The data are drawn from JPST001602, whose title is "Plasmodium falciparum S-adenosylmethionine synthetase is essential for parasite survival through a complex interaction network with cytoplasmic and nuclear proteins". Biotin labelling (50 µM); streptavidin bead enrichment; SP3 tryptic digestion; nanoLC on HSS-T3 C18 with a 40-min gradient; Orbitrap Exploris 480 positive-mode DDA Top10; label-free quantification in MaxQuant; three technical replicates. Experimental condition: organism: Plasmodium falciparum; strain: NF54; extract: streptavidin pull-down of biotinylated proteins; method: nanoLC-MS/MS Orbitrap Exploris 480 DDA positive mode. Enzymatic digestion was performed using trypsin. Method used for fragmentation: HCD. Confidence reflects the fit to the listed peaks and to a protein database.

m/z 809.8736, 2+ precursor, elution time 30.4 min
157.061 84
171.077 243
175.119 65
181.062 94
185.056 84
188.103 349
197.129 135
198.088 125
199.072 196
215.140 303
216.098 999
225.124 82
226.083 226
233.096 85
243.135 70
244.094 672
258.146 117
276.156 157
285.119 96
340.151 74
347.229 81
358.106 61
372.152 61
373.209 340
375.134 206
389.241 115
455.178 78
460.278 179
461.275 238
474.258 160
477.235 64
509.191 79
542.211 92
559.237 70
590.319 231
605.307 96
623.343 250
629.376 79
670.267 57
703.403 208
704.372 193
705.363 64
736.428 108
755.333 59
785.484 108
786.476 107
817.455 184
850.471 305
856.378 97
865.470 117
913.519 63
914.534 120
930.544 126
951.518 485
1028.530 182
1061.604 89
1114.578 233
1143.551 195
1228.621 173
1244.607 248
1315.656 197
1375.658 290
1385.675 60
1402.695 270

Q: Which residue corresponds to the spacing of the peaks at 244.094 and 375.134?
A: The gap comes to 131.040. The residue that fits is methionine (M), residue mass 131.040.

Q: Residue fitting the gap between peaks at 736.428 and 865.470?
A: The two peaks differ by 129.042; this matches glutamate (E), residue mass 129.043.

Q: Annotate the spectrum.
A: [(276.156, "y2 +EK"), (389.241, "y3 +I"), (460.278, "y4 +A"), (623.343, "y5 +Y"), (736.428, "y6 +I"), (865.470, "y7 +E"), (1028.530, "y8 +Y"), (1143.551, "y9 +D"), (1244.607, "y10 +T"), (1375.658, "y11 +M"), (244.094, "b2 +NE"), (375.134, "b3 +M"), (258.146, "y2-H2O"), (226.083, "b2-H2O"), (358.106, "b3-NH3"), (216.098, "a2"), (477.235, "int EIYA"), (509.191, "int TDYE")]

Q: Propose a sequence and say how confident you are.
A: NEMTDYEIYAIEK
Match confidence: 99%
Likely also present: NTSSNYTFLENSLK [z=2] - y3 347.229, y4 461.275, y5 590.319, y6 703.403, y7 850.471, y8 951.518, y9 1114.578, y10 1228.621, y11 1315.656, y12 1402.695